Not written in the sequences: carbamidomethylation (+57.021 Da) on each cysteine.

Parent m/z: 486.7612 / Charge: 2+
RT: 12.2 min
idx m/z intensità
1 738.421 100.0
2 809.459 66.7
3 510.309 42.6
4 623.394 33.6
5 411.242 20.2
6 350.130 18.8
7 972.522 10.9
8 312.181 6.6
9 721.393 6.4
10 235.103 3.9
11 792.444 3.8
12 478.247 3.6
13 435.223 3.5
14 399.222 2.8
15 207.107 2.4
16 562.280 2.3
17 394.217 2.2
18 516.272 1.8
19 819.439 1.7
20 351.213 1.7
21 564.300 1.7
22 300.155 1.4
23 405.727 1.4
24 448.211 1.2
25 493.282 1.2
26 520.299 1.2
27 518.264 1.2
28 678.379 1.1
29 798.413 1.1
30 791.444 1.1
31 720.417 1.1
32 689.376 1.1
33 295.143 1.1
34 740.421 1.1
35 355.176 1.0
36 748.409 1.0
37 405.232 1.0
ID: YADIVVHR
Confidence in the match: high
Alternative assignments: none
Modified residues: none; Molecular formula: C44H69N13O12; Monoisotopic mass: 971.5189 Da; Precursor mass error: -11.3 ppm; Matched intensity: 93%; Bonds covered: 7 of 7; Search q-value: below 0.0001; Organism: Periconia digitata; Stretches of unproven order: none
Ion assignments: 235.10 (b2); 300.16 (ADI internal); 312.18 (y2); 350.13 (b3); 394.22 (y3-NH3); 399.22 (ADIV internal); 405.23 (y7 2+); 411.24 (y3); 478.25 (p-NH3 2+); 493.28 (y4-NH3); 510.31 (y4); 562.28 (b5); 623.39 (y5); 720.42 (y6-H2O); 721.39 (y6-NH3); 738.42 (y6); 791.44 (y7-H2O); 792.44 (y7-NH3); 798.41 (b7); 809.46 (y7); 972.52 (p)

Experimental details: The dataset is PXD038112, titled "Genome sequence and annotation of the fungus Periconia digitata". The sample under study is from Periconia digitata. Experimental condition: strain: Y3 (CNCM I-4278); material: mycelium. For digestion, trypsin was used. MS/MS acquired on timsTOF Pro.